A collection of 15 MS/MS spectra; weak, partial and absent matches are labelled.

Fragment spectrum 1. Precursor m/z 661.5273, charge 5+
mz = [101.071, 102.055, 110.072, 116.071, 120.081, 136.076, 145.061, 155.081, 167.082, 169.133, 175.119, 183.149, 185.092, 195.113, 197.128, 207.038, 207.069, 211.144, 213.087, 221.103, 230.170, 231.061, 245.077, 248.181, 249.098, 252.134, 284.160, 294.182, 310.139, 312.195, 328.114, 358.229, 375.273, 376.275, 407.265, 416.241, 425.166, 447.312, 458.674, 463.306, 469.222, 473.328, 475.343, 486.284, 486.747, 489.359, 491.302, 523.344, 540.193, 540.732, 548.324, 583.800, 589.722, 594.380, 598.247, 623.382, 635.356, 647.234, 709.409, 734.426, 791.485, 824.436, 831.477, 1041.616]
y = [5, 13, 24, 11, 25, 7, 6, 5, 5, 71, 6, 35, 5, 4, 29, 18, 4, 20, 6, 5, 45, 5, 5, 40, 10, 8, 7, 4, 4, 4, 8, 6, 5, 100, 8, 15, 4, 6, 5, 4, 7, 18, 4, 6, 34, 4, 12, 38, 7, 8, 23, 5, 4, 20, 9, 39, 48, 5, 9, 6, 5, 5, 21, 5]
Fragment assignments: nothing assigned
Assignment: unidentified
Observed mass: 3302.600 Da

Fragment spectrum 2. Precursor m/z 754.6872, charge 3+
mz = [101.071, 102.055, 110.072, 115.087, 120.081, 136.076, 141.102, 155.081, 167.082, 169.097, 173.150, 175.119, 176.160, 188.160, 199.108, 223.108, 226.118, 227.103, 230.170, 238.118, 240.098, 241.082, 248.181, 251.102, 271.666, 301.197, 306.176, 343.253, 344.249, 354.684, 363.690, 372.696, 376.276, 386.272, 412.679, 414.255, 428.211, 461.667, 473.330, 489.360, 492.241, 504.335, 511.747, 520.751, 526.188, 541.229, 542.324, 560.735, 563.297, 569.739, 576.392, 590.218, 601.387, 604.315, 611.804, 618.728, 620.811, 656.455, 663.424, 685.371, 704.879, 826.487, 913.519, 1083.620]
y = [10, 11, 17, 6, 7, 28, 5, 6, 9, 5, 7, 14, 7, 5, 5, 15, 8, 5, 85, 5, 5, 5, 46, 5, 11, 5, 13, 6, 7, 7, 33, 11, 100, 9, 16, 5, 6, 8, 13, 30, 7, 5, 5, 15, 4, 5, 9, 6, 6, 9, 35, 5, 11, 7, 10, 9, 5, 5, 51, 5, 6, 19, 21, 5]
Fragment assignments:
- 376.276: y1
- 489.360: y2
- 576.392: y3
- 663.424: y4
- 826.487: y5
- 913.519: y6
- 1083.620: y8
- 386.272: b1
- 461.667: b5^2
- 526.188: b6^2
- 590.218: b7^2
- 618.728: b8^2
- 271.666: b3-H3PO4^2
- 412.679: b5-H3PO4^2
- 541.229: b7-H3PO4^2
- 569.739: b8-H3PO4^2
- 223.108: int SY-CO
- 251.102: int SY
- 428.211: int EQGL
- 101.071: imm(Q)
- 102.055: imm(E)
- 136.076: imm(Y)
- 230.170: cleaved tag
Assignment: [+229.1629]-RSS[+79.9663]S[+79.9663]DEQGLSYSSLK[+229.1629]
Confidence in the match: low, 55%
Other possibilities: [+229.1629]-RS[+79.9663]SS[+79.9663]DEQGLSYSSLK[+229.1629] - very low, 35%; [+229.1629]-RS[+79.9663]S[+79.9663]SDEQGLSYSSLK[+229.1629] - very low, 5%
Protein: Interleukin-1 receptor accessory protein (IL1RAP, Q9NPH3)
Residues: 554-568
Species: Homo sapiens
Observed mass: 2261.040 Da

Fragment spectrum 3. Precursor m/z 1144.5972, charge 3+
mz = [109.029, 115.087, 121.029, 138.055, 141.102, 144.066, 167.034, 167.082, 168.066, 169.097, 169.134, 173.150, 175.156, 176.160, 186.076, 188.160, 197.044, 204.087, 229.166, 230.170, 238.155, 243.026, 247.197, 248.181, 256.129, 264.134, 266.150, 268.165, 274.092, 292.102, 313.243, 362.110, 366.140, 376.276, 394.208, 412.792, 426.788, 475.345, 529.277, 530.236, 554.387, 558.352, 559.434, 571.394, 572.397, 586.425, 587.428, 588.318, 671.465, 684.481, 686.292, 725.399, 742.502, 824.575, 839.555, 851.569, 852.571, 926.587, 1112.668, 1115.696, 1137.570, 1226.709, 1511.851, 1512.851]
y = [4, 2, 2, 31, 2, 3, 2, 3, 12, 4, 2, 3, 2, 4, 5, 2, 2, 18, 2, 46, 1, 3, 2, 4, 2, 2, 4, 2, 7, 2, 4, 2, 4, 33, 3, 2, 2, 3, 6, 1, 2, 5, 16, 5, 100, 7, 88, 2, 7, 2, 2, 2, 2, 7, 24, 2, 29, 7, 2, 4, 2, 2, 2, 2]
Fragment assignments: nothing assigned
Assignment: no peptide assigned
Observed mass: 3430.770 Da

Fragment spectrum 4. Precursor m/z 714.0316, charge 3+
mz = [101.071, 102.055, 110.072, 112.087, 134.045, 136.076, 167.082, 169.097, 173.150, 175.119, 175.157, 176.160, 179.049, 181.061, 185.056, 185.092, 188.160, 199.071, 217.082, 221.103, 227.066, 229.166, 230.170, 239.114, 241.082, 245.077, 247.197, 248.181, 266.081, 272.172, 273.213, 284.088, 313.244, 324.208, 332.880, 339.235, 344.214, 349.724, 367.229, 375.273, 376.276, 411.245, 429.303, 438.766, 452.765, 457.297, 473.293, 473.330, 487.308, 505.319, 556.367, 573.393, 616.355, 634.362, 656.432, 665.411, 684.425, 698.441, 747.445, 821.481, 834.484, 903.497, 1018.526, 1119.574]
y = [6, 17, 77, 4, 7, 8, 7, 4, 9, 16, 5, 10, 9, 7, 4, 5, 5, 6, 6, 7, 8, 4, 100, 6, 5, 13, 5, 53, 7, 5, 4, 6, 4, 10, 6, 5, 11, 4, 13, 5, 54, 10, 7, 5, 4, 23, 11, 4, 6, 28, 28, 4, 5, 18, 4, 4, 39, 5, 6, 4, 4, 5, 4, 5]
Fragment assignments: nothing assigned
Assignment: not identified
Observed mass: 2139.073 Da

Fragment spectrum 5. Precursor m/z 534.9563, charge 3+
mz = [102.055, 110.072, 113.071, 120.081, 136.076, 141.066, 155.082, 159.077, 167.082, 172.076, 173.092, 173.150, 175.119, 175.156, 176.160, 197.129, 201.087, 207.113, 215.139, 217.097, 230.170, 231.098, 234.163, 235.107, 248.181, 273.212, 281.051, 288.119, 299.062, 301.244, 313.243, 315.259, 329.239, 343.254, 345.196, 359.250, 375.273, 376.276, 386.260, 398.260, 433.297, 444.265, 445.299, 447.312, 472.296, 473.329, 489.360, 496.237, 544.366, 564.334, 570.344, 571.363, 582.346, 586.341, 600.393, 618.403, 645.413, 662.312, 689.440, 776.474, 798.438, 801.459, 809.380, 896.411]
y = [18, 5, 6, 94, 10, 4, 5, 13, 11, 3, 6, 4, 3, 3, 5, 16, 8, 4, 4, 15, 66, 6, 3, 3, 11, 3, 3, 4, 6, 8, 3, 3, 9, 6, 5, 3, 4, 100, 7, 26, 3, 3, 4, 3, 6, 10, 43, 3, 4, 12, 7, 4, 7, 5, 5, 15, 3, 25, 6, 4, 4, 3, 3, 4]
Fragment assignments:
- 376.276: y1
- 489.360: y2
- 618.403: y3
- 689.440: y4
- 776.474: y5
- 329.239: b1
- 496.237: b2
- 359.250: y1-NH3
- 600.393: y3-H2O
- 398.260: b2-H3PO4
- 582.346: b4-H3PO4
- 662.312: b4-H2O
- 809.380: b5-H2O
- 896.411: b6-H2O
- 301.244: a1
- 141.066: int SA-H2O
- 159.077: int SA
- 173.092: int AE-CO
- 201.087: int AE
- 207.113: int SF-CO
- 217.097: int SF-H2O
- 235.107: int SF
- 288.119: int SAE
- 102.055: imm(E)
- 120.081: imm(F)
- 230.170: cleaved tag
Assignment: [+229.1629]-VS[+79.9663]PSFSAELK[+229.1629]
Confidence in the match: very high, 99%
Modified residues: a TMT 6/10/11-plex tag on the N-terminus, phosphorylation on S2 and a TMT 6/10/11-plex tag on K10
Cleavages seen: 7 of 9
Protein: Origin recognition complex subunit 2 (ORC2, Q13416)
Residues: 279-288
Species: Homo sapiens
Observed mass: 1601.847 Da

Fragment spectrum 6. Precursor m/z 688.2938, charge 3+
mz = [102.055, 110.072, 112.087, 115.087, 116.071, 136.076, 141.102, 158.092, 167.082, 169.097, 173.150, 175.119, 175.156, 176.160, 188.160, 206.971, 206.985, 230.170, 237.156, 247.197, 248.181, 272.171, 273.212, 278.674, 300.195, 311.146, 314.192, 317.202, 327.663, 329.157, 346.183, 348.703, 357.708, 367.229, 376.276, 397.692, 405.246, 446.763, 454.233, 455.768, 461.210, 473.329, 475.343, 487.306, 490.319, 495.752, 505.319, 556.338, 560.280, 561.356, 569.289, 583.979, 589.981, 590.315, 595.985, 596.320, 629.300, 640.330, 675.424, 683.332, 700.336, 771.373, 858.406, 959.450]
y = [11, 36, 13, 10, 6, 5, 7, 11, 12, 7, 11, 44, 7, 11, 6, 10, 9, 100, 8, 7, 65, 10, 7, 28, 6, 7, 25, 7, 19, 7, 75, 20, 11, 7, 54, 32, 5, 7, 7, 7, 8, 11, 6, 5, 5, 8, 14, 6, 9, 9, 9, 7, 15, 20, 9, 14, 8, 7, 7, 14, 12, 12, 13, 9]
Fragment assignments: nothing assigned
Assignment: no confident match
Observed mass: 2061.860 Da

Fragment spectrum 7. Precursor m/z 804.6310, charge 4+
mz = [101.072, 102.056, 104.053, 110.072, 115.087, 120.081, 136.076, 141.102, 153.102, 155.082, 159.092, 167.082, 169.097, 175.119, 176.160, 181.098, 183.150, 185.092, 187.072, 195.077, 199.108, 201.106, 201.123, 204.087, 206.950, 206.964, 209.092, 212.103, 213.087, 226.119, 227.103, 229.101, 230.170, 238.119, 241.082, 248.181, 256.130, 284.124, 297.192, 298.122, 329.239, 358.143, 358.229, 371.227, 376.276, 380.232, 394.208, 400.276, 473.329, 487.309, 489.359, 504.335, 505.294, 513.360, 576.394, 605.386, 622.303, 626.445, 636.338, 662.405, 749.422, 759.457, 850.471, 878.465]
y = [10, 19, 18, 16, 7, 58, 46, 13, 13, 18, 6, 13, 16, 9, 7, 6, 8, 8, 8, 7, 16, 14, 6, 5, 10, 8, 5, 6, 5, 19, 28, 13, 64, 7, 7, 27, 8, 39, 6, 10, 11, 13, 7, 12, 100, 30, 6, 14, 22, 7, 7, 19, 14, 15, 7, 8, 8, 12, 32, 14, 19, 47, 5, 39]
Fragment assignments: nothing assigned
Assignment: not identified
Observed mass: 3214.495 Da

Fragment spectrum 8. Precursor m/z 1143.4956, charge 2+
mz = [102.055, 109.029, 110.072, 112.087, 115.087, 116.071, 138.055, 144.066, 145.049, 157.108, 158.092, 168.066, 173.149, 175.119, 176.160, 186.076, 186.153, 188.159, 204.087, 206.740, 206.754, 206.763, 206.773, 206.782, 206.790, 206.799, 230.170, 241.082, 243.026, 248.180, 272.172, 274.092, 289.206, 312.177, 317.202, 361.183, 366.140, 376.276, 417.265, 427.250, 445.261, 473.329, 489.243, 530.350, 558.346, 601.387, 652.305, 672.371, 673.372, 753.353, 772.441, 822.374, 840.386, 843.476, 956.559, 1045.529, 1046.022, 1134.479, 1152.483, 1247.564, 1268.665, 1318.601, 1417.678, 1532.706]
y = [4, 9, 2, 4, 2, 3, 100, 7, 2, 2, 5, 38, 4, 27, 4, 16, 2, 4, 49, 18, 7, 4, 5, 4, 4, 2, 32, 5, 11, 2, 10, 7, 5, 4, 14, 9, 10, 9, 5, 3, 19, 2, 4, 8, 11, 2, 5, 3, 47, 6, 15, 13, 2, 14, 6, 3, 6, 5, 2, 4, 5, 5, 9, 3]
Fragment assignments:
- 175.119: y1
- 361.183: y3
- 489.243: y4
- 652.305: y5
- 753.353: y6
- 317.202: b1
- 445.261: b2
- 558.346: b3
- 673.372: b4
- 772.441: b5
- 843.476: b6
- 956.559: b7
- 157.108: y1-H2O
- 158.092: y1-NH3
- 822.374: y7-H3PO4
- 427.250: b2-H2O
- 1268.665: b10-H3PO4
- 289.206: a1
- 417.265: a2
- 530.350: a3
- 102.055: imm(E)
- 112.087: imm(R-NH3)
- 230.170: cleaved tag
Assignment: [+229.1629]-SQIDVALS[+79.9663]QDS[+79.9663]TYQGER
Confidence in the match: high, 95%
Other possibilities: [+229.1629]-SQIDVALS[+79.9663]QDST[+79.9663]YQGER - very low, 5%
Modified residues: a TMT 6/10/11-plex tag on the N-terminus, phosphorylation on S8 and phosphorylation on S11
Cleavages seen: 12 of 16
Protein: Regulator of nonsense transcripts 1 (UPF1, Q92900)
Residues: 1100-1116
Species: Homo sapiens
Observed mass: 2284.977 Da

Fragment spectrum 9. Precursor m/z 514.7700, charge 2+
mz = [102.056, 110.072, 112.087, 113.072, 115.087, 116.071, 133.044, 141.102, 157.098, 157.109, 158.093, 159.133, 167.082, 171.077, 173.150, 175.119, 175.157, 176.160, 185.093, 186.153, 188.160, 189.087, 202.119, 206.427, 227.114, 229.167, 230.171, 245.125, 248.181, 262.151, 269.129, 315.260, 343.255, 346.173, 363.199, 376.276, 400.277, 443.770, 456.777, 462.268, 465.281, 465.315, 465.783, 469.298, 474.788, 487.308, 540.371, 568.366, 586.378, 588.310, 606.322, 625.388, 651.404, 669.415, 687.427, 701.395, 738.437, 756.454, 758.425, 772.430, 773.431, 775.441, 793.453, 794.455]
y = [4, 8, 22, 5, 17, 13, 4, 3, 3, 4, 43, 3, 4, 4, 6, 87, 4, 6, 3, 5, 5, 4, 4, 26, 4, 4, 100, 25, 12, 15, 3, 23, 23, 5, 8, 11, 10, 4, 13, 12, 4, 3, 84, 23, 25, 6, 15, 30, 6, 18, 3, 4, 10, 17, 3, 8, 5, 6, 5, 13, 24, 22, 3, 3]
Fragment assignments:
- 175.119: y1
- 262.151: y2
- 363.199: y3
- 462.268: y4
- 343.255: b1
- 400.277: b2
- 157.109: y1-H2O
- 158.093: y1-NH3
- 245.125: y2-NH3
- 346.173: y3-NH3
- 588.310: y6-H3PO4
- 469.298: b3-H3PO4
- 568.366: b4-H3PO4
- 669.415: b5-H3PO4
- 315.260: a1
- 465.783: precursor-H3PO4^2
- 171.077: int TS-H2O
- 189.087: int TS
- 112.087: imm(R-NH3)
- 230.171: cleaved tag
Assignment: [+229.1629]-IGS[+79.9663]VTSR
Confidence in the match: very high, 99%
Modified residues: a TMT 6/10/11-plex tag on the N-terminus and phosphorylation on S3
Cleavages seen: 6 of 6
Protein: Plakophilin-4 (PKP4, Q99569)
Residues: 288-294
Species: Homo sapiens
Observed mass: 1027.525 Da

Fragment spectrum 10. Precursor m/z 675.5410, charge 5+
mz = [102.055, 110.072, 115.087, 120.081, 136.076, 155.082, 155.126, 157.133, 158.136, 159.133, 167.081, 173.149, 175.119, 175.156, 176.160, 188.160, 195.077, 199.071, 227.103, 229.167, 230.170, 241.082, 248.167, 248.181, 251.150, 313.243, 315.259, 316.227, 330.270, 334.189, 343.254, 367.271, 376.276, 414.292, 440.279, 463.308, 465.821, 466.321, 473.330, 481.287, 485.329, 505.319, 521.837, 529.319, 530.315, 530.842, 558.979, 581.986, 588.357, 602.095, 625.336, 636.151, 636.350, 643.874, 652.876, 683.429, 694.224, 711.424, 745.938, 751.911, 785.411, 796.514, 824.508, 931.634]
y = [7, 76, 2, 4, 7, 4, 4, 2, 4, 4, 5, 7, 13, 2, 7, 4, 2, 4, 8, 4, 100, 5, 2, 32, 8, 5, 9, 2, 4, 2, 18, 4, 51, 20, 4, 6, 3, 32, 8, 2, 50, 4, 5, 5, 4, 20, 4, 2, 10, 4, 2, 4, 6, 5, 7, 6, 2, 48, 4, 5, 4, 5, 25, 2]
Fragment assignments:
- 376.276: y1
- 367.271: y2^2
- 931.634: y4
- 466.321: y4^2
- 530.842: y5^2
- 588.357: y6^2
- 652.876: y7^2
- 343.254: b1
- 414.292: b2
- 485.329: b3
- 711.424: b5
- 824.508: b6
- 481.287: b7^2
- 440.279: b8^3
- 745.938: b10^2
- 521.837: y5-H2O^2
- 643.874: y7-H2O^2
- 751.911: y9-H3PO4^2
- 315.259: a1
- 683.429: a5
- 796.514: a6
- 227.103: int PE
- 251.150: int LH
- 530.315: int K[+229.1629]GD
- 102.055: imm(E)
- 110.072: imm(H)
- 230.170: cleaved tag
Assignment: [+229.1629]-IAAPELHK[+229.1629]GDS[+79.9663]DS[+79.9663]EEDEPTK[+229.1629]K[+229.1629] as its M+1 isotope
Confidence in the match: very high, 99%
Modified residues: a TMT 6/10/11-plex tag on the N-terminus, a TMT 6/10/11-plex tag on K8, phosphorylation on S11, phosphorylation on S13, a TMT 6/10/11-plex tag on K20 and a TMT 6/10/11-plex tag on K21
Cleavages seen: 14 of 20
Protein: Proline-rich protein PRCC (PRCC, Q92733)
Residues: 147-167
Species: Homo sapiens
Observed mass: 3372.669 Da (M+1 peak)

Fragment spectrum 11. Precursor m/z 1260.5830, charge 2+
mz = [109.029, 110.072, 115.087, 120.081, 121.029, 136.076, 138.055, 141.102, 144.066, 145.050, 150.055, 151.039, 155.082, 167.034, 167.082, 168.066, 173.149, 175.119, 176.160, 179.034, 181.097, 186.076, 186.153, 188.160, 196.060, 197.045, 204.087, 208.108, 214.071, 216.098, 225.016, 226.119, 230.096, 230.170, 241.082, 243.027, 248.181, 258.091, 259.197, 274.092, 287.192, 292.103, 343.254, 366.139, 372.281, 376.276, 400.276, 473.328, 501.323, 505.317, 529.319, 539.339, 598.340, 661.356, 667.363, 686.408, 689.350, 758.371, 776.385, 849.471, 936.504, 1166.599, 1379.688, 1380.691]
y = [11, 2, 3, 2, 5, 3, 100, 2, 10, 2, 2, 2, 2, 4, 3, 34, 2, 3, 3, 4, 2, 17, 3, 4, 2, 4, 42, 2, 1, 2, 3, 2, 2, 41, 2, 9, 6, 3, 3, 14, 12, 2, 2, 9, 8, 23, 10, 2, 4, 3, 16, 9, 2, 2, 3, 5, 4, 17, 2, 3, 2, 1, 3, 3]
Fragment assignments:
- 376.276: y1
- 539.339: y2
- 686.408: y3
- 849.471: y4
- 936.504: y5
- 1379.688: y9
- 287.192: b1
- 400.276: b2
- 529.319: b3
- 689.350: b4
- 776.385: b5
- 758.371: b5-H2O
- 259.197: a1
- 372.281: a2
- 501.323: a3
- 661.356: a4
- 120.081: imm(F)
- 136.076: imm(Y)
- 230.170: cleaved tag
- 1380.691: y9 iso1
Assignment: [+229.1629]-GLEC[+57.0215]SPST[+79.9663]PTMNSYFYK[+229.1629]
Confidence in the match: low, 45%
Other possibilities: [+229.1629]-GLEC[+57.0215]S[+79.9663]PSTPTMNSYFYK[+229.1629] - very low, 25%; [+229.1629]-GLEC[+57.0215]SPS[+79.9663]TPTMNSYFYK[+229.1629] - very low, 25%
Protein: Protein VAC14 homolog (VAC14, Q08AM6)
Residues: 513-529
Species: Homo sapiens
Observed mass: 2519.151 Da

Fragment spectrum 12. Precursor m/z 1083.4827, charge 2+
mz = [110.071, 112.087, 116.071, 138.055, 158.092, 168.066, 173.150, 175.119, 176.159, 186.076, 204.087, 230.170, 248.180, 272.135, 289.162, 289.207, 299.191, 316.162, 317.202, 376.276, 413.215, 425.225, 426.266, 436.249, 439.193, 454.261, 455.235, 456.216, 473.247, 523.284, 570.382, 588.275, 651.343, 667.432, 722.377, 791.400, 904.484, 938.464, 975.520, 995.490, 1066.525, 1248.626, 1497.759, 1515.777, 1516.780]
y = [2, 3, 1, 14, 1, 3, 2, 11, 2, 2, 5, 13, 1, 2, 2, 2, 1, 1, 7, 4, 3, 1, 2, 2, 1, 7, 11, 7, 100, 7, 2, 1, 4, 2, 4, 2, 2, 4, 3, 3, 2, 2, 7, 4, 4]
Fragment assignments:
- 175.119: y1
- 289.162: y2
- 473.247: y4
- 588.275: y5
- 938.464: y9
- 995.490: y10
- 1066.525: y11
- 317.202: b1
- 454.261: b2
- 158.092: y1-NH3
- 272.135: y2-NH3
- 455.235: y4-H2O
- 456.216: y4-NH3
- 1248.626: y13-H3PO4
- 436.249: b2-H2O
- 523.284: b3-H3PO4
- 651.343: b4-H3PO4
- 722.377: b5-H3PO4
- 289.207: a1
- 426.266: a2
- 110.071: imm(H)
- 112.087: imm(R-NH3)
- 230.170: cleaved tag
Assignment: [+229.1629]-SHS[+79.9663]QAS[+79.9663]LAGPGPVDPSNR
Confidence in the match: high, 95%
Modified residues: a TMT 6/10/11-plex tag on the N-terminus, phosphorylation on S3 and phosphorylation on S6
Cleavages seen: 9 of 17
Protein: Cingulin (CGN, Q9P2M7)
Residues: 135-152
Species: Homo sapiens
Observed mass: 2164.951 Da

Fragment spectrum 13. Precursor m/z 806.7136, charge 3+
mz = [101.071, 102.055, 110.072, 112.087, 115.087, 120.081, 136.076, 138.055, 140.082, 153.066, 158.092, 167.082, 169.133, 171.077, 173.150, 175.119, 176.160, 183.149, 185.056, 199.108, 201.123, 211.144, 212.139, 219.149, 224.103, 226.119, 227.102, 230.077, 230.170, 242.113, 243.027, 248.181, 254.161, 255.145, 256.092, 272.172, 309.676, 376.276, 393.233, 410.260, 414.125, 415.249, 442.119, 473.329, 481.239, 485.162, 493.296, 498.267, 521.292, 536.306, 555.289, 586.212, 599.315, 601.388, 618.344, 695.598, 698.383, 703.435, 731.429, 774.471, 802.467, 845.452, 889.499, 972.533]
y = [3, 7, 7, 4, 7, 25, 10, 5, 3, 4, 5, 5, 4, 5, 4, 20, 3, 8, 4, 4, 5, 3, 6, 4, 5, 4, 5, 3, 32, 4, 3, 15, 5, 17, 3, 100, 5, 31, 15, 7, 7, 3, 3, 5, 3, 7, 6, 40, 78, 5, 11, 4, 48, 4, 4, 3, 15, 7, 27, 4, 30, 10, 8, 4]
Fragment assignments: nothing assigned
Assignment: none found
Observed mass: 2417.119 Da

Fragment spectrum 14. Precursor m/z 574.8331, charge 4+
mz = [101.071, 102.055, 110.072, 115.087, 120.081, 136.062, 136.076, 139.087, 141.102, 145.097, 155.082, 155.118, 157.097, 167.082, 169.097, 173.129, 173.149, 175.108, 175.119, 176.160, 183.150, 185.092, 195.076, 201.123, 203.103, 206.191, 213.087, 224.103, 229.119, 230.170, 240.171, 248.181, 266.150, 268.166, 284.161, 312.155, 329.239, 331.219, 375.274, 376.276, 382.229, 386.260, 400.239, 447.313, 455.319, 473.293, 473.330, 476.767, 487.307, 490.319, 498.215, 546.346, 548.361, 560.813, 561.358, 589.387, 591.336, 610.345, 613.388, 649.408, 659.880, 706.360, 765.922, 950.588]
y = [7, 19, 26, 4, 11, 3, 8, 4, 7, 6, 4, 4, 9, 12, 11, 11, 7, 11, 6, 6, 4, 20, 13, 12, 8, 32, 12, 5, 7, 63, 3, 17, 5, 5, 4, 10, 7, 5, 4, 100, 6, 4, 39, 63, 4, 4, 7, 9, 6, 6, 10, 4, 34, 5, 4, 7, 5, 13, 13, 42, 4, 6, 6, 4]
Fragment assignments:
- 376.276: y1
- 447.313: y2
- 548.361: y3
- 649.408: y4
- 331.219: b1
- 498.215: b2
- 476.767: b4^2
- 560.813: b6^2
- 610.345: b7^2
- 659.880: b8^2
- 400.239: b2-H3PO4
- 561.358: b7-H3PO4^2
- 765.922: b10-H2O^2
- 141.102: int PA-CO
- 169.097: int PA
- 173.129: int TV-CO
- 175.108: int TT-CO
- 185.092: int TT-H2O
- 201.123: int TV
- 203.103: int TT
- 229.119: int VE
- 268.166: int PAV
- 455.319: int PK[+229.1629]
- 102.055: imm(E)
- 230.170: cleaved tag
Assignment: [+229.1629]-TS[+79.9663]PK[+229.1629]PAVVETVTTAK[+229.1629]
Confidence in the match: very high, 98%
Modified residues: a TMT 6/10/11-plex tag on the N-terminus, phosphorylation on S2, a TMT 6/10/11-plex tag on K4 and a TMT 6/10/11-plex tag on K15
Cleavages seen: 10 of 14
Protein: Methionine--tRNA ligase, cytoplasmic (MARS1, P56192)
Residues: 824-838
Species: Homo sapiens
Observed mass: 2295.303 Da

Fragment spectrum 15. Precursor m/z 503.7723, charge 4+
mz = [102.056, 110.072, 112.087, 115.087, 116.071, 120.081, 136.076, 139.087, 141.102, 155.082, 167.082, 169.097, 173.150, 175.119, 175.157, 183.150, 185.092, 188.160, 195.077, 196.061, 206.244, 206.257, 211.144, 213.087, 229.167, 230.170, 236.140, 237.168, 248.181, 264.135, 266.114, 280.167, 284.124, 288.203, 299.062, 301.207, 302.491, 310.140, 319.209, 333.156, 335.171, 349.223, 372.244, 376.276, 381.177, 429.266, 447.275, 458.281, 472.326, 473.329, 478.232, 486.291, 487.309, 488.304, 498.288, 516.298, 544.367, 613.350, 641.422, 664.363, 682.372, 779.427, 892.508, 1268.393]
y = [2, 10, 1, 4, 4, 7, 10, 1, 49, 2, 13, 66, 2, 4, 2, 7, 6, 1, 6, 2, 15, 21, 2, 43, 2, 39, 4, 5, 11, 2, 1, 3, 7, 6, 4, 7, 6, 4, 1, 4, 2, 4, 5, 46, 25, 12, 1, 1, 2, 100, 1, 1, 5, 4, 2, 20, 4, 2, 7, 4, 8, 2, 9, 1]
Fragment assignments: nothing assigned
Assignment: unassigned
Observed mass: 2011.060 Da

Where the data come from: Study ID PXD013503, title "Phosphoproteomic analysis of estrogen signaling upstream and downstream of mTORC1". Source organism: Homo sapiens. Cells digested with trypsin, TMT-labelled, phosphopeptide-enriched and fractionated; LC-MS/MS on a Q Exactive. The spectra were recorded on Q Exactive.